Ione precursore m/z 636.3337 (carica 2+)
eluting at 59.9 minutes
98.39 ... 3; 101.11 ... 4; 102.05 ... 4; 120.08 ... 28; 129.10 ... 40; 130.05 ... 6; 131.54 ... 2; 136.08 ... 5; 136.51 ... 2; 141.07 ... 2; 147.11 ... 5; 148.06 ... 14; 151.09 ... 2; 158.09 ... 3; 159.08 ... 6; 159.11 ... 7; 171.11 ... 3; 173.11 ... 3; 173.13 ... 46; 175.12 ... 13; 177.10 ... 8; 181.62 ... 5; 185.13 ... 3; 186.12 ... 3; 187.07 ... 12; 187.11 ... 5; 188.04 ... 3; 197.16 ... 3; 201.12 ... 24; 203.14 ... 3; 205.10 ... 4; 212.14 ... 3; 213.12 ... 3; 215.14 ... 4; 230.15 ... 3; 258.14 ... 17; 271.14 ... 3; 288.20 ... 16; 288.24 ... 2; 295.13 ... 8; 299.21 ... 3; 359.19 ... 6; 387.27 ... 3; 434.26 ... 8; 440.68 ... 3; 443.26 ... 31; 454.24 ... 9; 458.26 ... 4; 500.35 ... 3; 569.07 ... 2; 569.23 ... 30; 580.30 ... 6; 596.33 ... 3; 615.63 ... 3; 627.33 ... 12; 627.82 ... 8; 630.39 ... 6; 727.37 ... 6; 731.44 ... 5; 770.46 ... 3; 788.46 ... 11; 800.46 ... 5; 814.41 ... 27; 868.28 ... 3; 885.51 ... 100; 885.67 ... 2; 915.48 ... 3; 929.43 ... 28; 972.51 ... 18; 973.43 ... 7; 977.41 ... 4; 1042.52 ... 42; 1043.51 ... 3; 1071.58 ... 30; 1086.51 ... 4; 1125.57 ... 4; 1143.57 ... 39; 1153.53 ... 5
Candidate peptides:
1. KTLDSFYELR	99%
PTMs: none; Elemental formula: C58H90N14O18; Mass error: -2.3 ppm; Explained intensity: 31%; Residues the ladder does not order: Y7-E8
Marked peaks:
| m/z | ion |
|---|---|
| 175.12 | y1 |
| 288.20 | y2 |
| 580.30 | y4 |
| 727.37 | y5 |
| 814.41 | y6 |
| 929.43 | y7 |
| 1042.52 | y8 |
| 1143.57 | y9 |
| 230.15 | b2 |
| 458.26 | b4 |
| 158.09 | y1-NH3 |
| 212.14 | b2-H2O |
| 213.12 | b2-NH3 |
| 101.11 | a1 |
| 627.33 | p-H2O^2+ |
| 627.82 | p-NH3^2+ |
| 102.05 | imm(E) |
| 120.08 | imm(F) |
| 136.08 | imm(Y) |

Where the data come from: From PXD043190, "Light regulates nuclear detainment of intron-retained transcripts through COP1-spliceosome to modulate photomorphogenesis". The sample material stems from Arabidopsis thaliana. The sample: genotype: DCS2 overexpression (YFP tag); treatment: immunoprecipitation bait DCS2 (YFP tag). Cleaved with trypsin. Mass spectrometer: Orbitrap Fusion. Fragmentation method: HCD.